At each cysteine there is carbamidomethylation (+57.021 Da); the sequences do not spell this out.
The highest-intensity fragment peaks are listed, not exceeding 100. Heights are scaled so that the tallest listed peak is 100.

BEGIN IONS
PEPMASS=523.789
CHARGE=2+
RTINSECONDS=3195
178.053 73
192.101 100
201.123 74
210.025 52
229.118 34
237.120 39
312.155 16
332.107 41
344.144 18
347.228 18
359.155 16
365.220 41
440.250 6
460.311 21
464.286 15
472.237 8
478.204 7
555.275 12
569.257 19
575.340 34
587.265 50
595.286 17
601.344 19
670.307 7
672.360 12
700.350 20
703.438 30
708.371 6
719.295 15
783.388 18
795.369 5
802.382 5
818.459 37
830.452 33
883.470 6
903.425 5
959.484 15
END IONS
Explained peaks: {"347.23": "y3 +TVK", "460.31": "y4 +L", "575.34": "y5 +D", "703.44": "y6 +K", "818.46": "y7 +D", "229.12": "b2 +[Formyl]-SI", "344.14": "b3 +D", "472.24": "b4 +K", "587.27": "b5 +D", "700.35": "b6 +L", "569.26": "b5-H2O", "783.39": "b7-H2O", "201.12": "a2", "359.16": "internal DKD"}
Best candidate: [Formyl]-SIDKDLTVK
Match confidence: possible
Alternative assignments: S[Formyl]IDKDLTVK [unlikely]
Neutral mass: 1045.563 Da

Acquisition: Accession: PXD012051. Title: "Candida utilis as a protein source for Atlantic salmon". The specimen is from Salmo salar. Recorded for this sample: material: blood plasma. Digestion: trypsin. Spectra from Q Exactive.